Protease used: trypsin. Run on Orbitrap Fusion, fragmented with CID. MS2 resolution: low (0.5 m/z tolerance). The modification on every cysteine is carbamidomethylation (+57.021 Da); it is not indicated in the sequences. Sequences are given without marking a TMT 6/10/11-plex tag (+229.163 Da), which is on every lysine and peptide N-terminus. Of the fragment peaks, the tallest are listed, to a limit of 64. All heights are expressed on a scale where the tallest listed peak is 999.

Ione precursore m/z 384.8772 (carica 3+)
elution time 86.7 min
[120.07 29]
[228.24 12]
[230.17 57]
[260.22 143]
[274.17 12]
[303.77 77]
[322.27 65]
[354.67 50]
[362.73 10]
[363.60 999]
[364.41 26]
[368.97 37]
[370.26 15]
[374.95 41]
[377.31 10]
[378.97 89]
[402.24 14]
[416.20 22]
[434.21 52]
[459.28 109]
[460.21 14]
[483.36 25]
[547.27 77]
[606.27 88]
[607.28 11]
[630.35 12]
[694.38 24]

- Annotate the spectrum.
  322.27: y2, 459.28: y3, 230.17: y3++, 606.27: y4, 303.77: y4++, 434.21: b2, 547.27: b3, 694.38: b4, 378.97: precursor-H2O+++, 120.07: F immonium, 460.21: y3 isotope, 607.28: y4 isotope

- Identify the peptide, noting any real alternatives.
  M[+15.9949]GIFHFR, probability 0.99

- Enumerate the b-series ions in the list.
  b2, b3 and b4.

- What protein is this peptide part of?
  V-type proton ATPase subunit a (PAPYR_10425, A0ABQ8U8U1), residues 40 to 46.

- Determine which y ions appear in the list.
  y2, y3 and y4.

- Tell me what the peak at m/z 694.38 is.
  The ion b4 gives the peak at m/z 694.38; it corresponds to the first 4 residues (MGIF), charge 1+.